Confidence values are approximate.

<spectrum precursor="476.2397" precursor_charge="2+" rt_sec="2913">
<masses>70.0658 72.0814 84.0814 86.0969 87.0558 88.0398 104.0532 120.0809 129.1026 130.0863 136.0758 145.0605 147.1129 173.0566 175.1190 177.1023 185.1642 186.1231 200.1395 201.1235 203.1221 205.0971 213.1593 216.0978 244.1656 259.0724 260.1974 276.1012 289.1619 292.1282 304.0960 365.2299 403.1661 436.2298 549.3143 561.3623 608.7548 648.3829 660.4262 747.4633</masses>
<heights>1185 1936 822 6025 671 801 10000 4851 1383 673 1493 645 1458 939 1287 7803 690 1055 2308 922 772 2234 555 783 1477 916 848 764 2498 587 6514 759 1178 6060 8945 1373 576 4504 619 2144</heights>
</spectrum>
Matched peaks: 104.0532 (Imm-M), 549.3143 (y5), 177.1023 (int FG-CO), 304.0960 (b3), 436.2298 (y4), 86.0969 (Imm-L/I), 120.0809 (Imm-F), 648.3829 (y6), 289.1619 (y3), 205.0971 (int FG), 72.0814 (Imm-V), 175.1190 (y1), 403.1661 (b4), 173.0566 (b2), 88.0398 (a1), 276.1012 (a3), 185.1642 (int VL-CO), 145.0605 (a2), 213.1593 (int VL)
ID: N[+0.9840]GMVLFGGR
Estimated confidence: 0.98
Modified residues: deamidation on N1 | Chemical formula: C41H66N12O12S | Calculated monoisotopic mass: 950.4644 Da | Matched intensity: 75% | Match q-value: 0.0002 | Protein: Serpin domain-containing protein (PSYICH_LOCUS9329, A0A9P0GCA1) | Organism: Psylliodes chrysocephalus | Neutral mass: 950.465 Da

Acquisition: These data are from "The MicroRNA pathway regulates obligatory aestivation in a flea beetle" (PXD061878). The biological source of the sample is Psylliodes chrysocephalus. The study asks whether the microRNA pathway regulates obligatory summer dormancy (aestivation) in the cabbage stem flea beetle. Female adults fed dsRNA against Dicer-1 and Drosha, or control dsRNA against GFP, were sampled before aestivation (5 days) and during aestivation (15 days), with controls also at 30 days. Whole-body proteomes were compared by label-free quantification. The sample: material: whole body, adult females (pool of 4). Digestion of the proteins employed trypsin. Spectra from Q Exactive, fragmentation method HCD.